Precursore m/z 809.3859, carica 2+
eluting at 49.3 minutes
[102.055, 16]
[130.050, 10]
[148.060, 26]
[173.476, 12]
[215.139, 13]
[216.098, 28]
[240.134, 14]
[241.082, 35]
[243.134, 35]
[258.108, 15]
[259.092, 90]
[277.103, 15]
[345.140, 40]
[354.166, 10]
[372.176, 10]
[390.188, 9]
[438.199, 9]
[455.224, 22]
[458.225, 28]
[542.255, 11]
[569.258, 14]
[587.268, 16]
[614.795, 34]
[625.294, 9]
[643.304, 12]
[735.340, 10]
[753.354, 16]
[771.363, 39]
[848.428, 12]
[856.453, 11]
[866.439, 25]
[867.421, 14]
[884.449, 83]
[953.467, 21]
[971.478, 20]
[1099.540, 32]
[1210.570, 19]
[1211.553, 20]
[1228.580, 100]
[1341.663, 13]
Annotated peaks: 148.060 y1 +E, 277.103 y2 +E, 390.188 y3 +L, 240.134 b2 +(-17.03)-QK, 455.224 b4 +SQ, 542.255 b5 +S, 643.304 b6 +T, 771.363 b7 +Q, 884.449 b8 +I, 971.478 b9 +S, 1099.540 b10 +Q, 1228.580 b11 +E, 614.795 b11^2+, 1341.663 b12 +L, 130.050 y1-H2O, 259.092 y2-H2O, 372.176 y3-H2O, 438.199 b4-NH3, 625.294 b6-H2O, 753.354 b7-H2O, 866.439 b8-H2O, 867.421 b8-NH3, 953.467 b9-H2O, 1210.570 b11-H2O, 1211.553 b11-NH3, 856.453 a8, 215.139 internal EL-CO, 216.098 internal SQ, 243.134 internal EL, 258.108 internal QE, 345.140 internal SQE, 458.225 internal ISQE, 102.055 imm(E)
Best candidate: (-17.03)-QKSQSTQISQELEE
How sure: very strong
Close rivals: none
Modifications: cyclisation to pyroglutamate on the N-terminus
Formula: C66H108N18O29
Mass error: +2.6 ppm
Matched intensity: 89%
Bonds covered: 11 of 13
Measured neutral mass: 1616.757 Da
Order not shown by the fragments: Q1-K2, S3-Q4

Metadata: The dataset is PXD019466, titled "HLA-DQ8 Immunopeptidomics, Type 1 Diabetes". Organism of origin: Homo sapiens. The sample: material: B lymphoblastoid cells (EBV-transformed), HLA-DQ8 immunopurified peptides; extract: anti-HLA-DQ immunoaffinity, acid elution. Which protease was used? None; the peptides were measured undigested. Instrument | Orbitrap Fusion.